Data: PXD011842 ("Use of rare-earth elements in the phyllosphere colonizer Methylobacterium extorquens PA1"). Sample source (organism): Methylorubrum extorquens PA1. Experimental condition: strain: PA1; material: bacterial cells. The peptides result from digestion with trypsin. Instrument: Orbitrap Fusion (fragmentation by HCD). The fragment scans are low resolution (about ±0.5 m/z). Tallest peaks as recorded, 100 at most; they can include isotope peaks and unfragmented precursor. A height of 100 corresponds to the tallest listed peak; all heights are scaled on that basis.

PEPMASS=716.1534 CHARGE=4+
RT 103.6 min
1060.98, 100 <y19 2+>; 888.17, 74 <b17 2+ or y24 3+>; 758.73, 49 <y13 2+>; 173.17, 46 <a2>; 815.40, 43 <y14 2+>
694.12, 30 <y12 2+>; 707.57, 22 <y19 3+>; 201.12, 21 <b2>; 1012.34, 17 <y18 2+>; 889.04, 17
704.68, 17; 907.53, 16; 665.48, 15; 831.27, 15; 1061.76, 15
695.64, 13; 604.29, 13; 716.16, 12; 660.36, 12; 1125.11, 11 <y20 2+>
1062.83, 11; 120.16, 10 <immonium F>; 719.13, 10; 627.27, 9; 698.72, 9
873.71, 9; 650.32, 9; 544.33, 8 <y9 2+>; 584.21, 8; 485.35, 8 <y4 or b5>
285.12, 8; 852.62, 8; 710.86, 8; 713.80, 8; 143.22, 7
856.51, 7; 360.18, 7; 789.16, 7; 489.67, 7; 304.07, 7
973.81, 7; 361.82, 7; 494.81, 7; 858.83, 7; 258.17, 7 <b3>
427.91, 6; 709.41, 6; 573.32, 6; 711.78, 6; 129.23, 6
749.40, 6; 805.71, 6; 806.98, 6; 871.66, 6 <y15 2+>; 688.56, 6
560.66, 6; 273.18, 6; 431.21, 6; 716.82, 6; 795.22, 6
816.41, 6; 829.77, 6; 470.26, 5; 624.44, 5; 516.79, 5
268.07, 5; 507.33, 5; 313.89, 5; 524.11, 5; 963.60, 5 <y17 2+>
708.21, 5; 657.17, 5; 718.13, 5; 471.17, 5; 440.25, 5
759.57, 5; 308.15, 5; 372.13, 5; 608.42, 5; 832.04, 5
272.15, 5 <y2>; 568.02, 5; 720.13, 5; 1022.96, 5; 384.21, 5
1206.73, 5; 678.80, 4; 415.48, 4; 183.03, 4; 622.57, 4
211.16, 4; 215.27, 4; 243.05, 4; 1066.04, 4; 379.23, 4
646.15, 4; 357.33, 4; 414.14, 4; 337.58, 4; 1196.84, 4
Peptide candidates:
  TVGINEKPPLALLEALDREFGLNVPR (0.99)
PTMs: none; Calculated mass: 2860.5811 Da; Precursor error: +1.2 ppm; Explained intensity: 45%; Observed mass: 2860.584 Da; Stretches of unproven order: T1-V2, I4-E6, L10-A11, A15-D17, R18-V24, P25-R26